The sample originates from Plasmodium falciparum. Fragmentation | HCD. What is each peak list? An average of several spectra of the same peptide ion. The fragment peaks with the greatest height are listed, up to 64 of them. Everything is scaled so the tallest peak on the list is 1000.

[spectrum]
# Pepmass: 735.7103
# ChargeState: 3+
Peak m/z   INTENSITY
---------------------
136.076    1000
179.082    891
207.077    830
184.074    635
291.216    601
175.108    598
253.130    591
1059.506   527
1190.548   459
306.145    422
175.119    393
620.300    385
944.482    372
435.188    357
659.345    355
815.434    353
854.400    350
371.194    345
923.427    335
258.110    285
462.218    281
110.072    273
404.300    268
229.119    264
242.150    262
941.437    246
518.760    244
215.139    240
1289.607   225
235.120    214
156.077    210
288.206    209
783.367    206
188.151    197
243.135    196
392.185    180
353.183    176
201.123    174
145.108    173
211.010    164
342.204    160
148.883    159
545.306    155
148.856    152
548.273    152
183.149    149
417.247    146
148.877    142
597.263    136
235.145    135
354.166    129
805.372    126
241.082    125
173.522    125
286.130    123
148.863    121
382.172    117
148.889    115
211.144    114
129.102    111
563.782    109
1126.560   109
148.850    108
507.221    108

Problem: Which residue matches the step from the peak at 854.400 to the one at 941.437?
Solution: The residue matching the gap of 87.037 is serine (S), residue mass 87.032.

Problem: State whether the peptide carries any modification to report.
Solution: Yes, this peptide carries an iTRAQ 4-plex tag on the N-terminus and carbamidomethylation on C2.

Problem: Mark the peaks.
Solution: y1 156.077 | y2 253.130 | y3 382.172 | y5 597.263 | b3 507.221 | b4 620.300 | b5 783.367 | b6 854.400 | b7 941.437 | y2-H2O 235.120 | b7-H2O 923.427 | immonium H 110.072 | immonium Y 136.076 | cleaved tag 145.108

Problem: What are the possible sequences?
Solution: [+144.1021]-MC[+57.0215]ALYASLALLSGLSQEPH
Assignment confidence: very strong, 99%
Alternatives: none